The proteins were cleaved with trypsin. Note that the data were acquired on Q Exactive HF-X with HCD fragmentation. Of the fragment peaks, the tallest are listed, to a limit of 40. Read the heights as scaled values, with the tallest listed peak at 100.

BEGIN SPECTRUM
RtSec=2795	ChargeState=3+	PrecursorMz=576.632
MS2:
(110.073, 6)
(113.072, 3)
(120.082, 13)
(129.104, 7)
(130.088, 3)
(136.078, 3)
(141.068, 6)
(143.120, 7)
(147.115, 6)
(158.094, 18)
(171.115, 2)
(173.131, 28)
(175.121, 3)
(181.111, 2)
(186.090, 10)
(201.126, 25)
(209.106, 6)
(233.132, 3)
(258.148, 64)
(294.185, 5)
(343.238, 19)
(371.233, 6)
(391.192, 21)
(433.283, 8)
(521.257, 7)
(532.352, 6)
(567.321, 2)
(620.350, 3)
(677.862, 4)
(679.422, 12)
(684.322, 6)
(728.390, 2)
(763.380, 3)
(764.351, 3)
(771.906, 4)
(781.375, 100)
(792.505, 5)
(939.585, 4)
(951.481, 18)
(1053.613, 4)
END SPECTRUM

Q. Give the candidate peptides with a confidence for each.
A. NASTDDANFLFVGTKK (confidence 99%)

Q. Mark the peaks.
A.
mz,ion
120.082,imm(F)
129.104,y1-H2O
130.088,y1-NH3
147.115,y1
158.094,a2
186.090,b2
258.148,internal-VGT
433.283,y4
532.352,y5
620.350,y11 2+
677.862,y12 2+
679.422,y6
728.390,y13 2+
771.906,y14 2+
792.505,y7
939.585,y8
1053.613,y9

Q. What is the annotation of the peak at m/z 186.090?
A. m/z 186.090 is identified as b2, representing the first 2 residues (NA), charge 1+.

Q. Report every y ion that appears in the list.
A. y1, y4, y5, y6, y7, y8, y9, y11, y12, y13 and y14.